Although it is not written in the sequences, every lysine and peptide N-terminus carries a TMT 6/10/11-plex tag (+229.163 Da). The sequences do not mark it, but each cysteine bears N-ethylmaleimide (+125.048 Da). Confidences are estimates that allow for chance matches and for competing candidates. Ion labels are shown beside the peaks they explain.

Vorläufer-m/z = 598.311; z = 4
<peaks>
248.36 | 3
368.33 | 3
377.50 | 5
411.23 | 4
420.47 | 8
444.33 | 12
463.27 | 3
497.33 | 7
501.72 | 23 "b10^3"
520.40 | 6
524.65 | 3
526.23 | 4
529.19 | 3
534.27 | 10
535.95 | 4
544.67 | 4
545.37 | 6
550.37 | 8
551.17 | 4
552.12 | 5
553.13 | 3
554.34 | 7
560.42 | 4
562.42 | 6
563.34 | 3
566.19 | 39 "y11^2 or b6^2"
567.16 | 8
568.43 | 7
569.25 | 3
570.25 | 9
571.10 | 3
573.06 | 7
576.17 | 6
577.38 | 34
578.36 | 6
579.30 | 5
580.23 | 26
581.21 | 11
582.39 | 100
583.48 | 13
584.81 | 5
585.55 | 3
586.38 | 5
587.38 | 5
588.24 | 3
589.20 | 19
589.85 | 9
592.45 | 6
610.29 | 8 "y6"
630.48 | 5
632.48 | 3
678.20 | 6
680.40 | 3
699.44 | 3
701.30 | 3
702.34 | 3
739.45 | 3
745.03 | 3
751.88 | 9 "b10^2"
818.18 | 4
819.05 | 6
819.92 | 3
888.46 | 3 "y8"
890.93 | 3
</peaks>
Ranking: {"SGVYKHEAGDMM[+15.9949]GGHAIR": "60%", "SGVYKHEAGDM[+15.9949]MGGHAIR": "35%"}
Positional isomers that this scan does not fully resolve.
Protein's organism: Mus musculus

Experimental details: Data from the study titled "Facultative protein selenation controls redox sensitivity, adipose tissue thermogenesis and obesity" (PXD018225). Sample source (organism): Mus musculus. Tissue homogenized with TCEP and iodoacetamide or NEM alkylation, LysC/trypsin digestion, C18 SPE; nanoLC C18 180 min gradient, data-dependent MS/MS on Orbitrap (Fusion/Velos), some experiments with TMT SPS-MS3 quantitation. Digest: trypsin. The spectra come from LTQ Orbitrap Velos, and fragmentation was by CID. The fragment scans are low resolution (about ±0.5 m/z).